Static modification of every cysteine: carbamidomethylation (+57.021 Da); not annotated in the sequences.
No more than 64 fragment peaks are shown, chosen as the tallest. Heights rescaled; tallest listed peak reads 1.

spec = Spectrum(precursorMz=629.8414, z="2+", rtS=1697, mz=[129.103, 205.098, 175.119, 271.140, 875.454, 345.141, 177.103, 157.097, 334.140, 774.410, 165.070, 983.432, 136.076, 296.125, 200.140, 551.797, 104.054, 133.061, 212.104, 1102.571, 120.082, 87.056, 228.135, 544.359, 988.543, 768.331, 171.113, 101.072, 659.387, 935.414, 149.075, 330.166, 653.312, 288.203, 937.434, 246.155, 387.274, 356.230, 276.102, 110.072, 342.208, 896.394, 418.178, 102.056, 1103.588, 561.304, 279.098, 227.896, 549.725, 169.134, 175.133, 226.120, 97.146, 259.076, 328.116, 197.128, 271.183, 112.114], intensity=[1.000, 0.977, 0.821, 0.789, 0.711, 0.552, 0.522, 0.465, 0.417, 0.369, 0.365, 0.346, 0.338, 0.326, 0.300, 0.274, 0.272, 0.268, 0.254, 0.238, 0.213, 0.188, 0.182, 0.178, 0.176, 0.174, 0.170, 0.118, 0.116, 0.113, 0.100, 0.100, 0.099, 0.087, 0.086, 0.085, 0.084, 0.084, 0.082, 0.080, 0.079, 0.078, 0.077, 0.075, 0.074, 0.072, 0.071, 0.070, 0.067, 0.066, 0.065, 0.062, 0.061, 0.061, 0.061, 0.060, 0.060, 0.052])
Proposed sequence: GVNLTDDQLKR
Confidence: 99%
Competing matches: n/a
Chemical formula: C52H91N17O19 | Monoisotopic mass: 1257.6677 Da | Precursor error: +0.4 ppm | Explained intensity: 40% | Protein: 2-oxoglutarate dehydrogenase E1 component (Pden_0555, A1AZH3) | Residues: 109-119
Fragment matches: a2 (129.103), y1 (175.119), b3 (271.140), y7 (875.454), b2 (157.097), y6 (774.410), y9^2+ (551.797), Imm-N (87.056), y4 (544.359), y8 (988.543), Imm-Q (101.072), y5 (659.387), int(LTD) (330.166)

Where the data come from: The sample was taken from Paracoccus denitrificans PD1222. The sample: strain: PD1222; material: cells; time: mid-exponential phase; extract: SDS lysate, tryptic peptides (SP3). Enzyme: trypsin. The experiment used Q Exactive as its mass spectrometer.